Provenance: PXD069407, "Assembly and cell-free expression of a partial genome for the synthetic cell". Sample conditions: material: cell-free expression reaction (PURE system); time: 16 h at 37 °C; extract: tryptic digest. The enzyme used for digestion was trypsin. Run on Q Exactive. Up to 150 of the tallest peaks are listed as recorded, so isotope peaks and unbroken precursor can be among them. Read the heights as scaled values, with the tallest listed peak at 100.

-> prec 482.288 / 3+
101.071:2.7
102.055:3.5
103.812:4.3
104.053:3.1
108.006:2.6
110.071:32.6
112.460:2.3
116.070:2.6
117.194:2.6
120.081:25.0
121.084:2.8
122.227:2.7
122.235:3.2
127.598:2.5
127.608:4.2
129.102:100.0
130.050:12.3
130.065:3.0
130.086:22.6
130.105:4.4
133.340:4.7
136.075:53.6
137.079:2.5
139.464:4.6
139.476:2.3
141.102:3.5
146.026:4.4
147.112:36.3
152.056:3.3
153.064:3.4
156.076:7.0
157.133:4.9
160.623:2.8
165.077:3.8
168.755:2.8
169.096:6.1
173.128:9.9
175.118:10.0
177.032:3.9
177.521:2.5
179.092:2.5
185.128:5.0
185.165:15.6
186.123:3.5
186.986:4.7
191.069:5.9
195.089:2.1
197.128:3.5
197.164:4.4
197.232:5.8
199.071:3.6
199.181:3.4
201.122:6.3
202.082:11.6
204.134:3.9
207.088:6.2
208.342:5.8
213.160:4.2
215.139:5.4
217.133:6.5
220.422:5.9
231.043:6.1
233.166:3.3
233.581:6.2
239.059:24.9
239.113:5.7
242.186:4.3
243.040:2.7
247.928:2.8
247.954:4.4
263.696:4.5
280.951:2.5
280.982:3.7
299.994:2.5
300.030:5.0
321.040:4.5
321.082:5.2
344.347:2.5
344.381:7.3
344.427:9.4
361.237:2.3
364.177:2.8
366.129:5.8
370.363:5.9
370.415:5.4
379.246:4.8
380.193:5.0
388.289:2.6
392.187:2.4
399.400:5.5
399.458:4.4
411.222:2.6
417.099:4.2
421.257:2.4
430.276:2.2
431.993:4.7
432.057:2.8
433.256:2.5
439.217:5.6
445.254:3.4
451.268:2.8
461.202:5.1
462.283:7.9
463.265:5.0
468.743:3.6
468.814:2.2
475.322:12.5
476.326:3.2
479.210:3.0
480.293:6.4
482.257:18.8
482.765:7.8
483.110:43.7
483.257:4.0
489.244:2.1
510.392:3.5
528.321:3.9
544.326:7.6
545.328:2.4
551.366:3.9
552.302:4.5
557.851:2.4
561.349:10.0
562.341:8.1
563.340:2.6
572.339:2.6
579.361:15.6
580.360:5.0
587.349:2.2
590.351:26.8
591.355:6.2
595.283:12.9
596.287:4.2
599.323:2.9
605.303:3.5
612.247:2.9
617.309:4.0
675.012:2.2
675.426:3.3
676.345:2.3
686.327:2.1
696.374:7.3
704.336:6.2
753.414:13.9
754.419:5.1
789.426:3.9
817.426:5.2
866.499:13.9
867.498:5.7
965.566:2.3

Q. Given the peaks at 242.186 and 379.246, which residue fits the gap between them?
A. The gap is 137.060, which matches histidine (H), residue mass 137.059.

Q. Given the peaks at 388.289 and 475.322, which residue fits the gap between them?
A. The residue matching the gap of 87.033 is serine (S), residue mass 87.032.

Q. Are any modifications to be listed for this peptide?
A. No, nothing to report.

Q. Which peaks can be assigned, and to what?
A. 129.102 -> y1-H2O | 136.075 -> immonium Y | 147.112 -> y1 | 110.071 -> immonium H | 590.351 -> y5 | 130.086 -> y1-NH3 | 579.361 -> b5 | 866.499 -> y7 | 753.414 -> y6 | 475.322 -> y4 | 561.349 -> b5-H2O | 462.283 -> b4-H2O | 480.293 -> b4 | 591.355 -> y5 isotope | 366.129 -> YDS internal | 867.498 -> y7 isotope | 754.419 -> y6 isotope | 463.265 -> b4-NH3 | 580.360 -> b5 isotope | 379.246 -> b3 | 242.186 -> b2 | 551.366 -> a5 | 476.326 -> y4 isotope | 479.210 -> IYDS internal | 451.268 -> IHTV internal | 388.289 -> y3 | 572.339 -> y5-H2O | 137.079 -> immonium Y isotope | 965.566 -> y8 | 361.237 -> b3-H2O

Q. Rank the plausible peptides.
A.
1. KIHTVIYDSLKK, probability 99%

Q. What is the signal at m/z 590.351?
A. The ion at m/z 590.351 is y5, corresponding to the last 5 residues (DSLKK), charge 1+.

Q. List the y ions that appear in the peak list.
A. y1, y3, y4, y5, y6, y7 and y8.